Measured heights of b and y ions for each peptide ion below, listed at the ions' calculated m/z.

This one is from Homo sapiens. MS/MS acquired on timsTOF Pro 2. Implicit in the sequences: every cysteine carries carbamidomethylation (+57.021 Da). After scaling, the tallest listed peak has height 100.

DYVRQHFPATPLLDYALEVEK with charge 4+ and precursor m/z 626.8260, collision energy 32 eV
{276.155, 20.8} "y2+"; {473.730, 27.8} "b7++"; {504.266, 13.3} "y4+"; {534.267, 29.8} "b4+"; {557.775, 30.8} "b9++"; {608.299, 100.0} "b10++";
{617.350, 21.2} "y5+"; {656.825, 29.5} "b11++"; {662.326, 17.6} "b5+"; {688.388, 75.0} "y6+"; {713.367, 25.9} "b12++"; {769.909, 25.5} "b13++";
{799.385, 43.0} "b6+"; {827.423, 31.1} "b14++"; {851.451, 30.8} "y7+"; {853.456, 8.3} "y15++"; {946.453, 32.1} "b7+"; {966.478, 44.3} "y8+";
{1079.562, 12.9} "y9+"; {1114.543, 12.4} "b9+"; {1215.591, 10.1} "b10+"

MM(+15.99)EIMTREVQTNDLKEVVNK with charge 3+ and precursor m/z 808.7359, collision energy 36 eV
{261.156, 25.7} "y2+"; {279.083, 100.0} "b2+"; {360.224, 43.8} "y3+"; {408.126, 50.2} "b3+"; {415.261, 93.6} "y7++"; {459.293, 48.1} "y4+";
{519.724, 50.2} "b8++"; {521.210, 47.1} "b4+"; {569.259, 43.3} "b9++"; {580.320, 35.8} "y10++"; {588.335, 39.0} "y5+"; {633.288, 83.9} "b10++";
{716.430, 26.7} "y6+"; {740.833, 24.1} "b12++"; {798.347, 47.1} "b13++"; {829.514, 21.9} "y7+"; {944.541, 52.9} "y8+"; {983.458, 69.0} "b16++";
{1009.041, 26.7} "y17++"; {1032.992, 46.5} "b17++"; {1038.442, 5.9} "b8+"; {1073.562, 30.5} "y18++"; {1137.510, 14.4} "b9+"; {1147.080, 36.9} "y19++";
{1159.632, 19.8} "y10+"

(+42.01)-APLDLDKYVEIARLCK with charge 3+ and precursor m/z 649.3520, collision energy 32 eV
{439.219, 23.6} "b4+"; {445.250, 48.8} "y7++"; {494.784, 44.8} "y8++"; {576.316, 23.6} "y9++"; {576.329, 32.9} "y4+"; {640.363, 38.2} "y10++";
{647.366, 20.3} "y5+"; {650.345, 100.0} "b11++"; {667.330, 42.8} "b6+"; {697.877, 43.2} "y11++"; {754.419, 43.5} "y12++"; {760.450, 26.6} "y6+";
{811.932, 85.7} "y13++"; {868.474, 7.6} "y14++"; {889.492, 10.3} "y7+"; {917.001, 39.2} "y15++"; {988.561, 9.3} "y8+"; {1151.624, 19.6} "y9+"

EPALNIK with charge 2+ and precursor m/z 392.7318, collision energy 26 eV
{227.103, 100.0} "b2+"; {260.197, 76.9} "y2+"; {298.140, 83.7} "b3+"; {374.240, 64.0} "y3+"; {411.224, 83.7} "b4+"; {558.361, 77.5} "y5+";
{638.351, 49.7} "b6+"

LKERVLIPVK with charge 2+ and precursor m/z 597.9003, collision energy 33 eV
{246.181, 24.8} "y2+"; {343.234, 50.1} "y3+"; {371.229, 19.0} "b3+"; {456.318, 35.6} "y4+"; {527.330, 21.1} "b4+"; {569.402, 23.6} "y5+";
{626.398, 15.8} "b5+"; {668.471, 12.5} "y6+"; {739.482, 21.3} "b6+"; {824.572, 34.8} "y7+"; {852.567, 100.0} "b7+"; {949.619, 17.3} "b8+";
{953.614, 25.3} "y8+"; {1048.688, 38.6} "b9+"; {1081.709, 15.3} "y9+"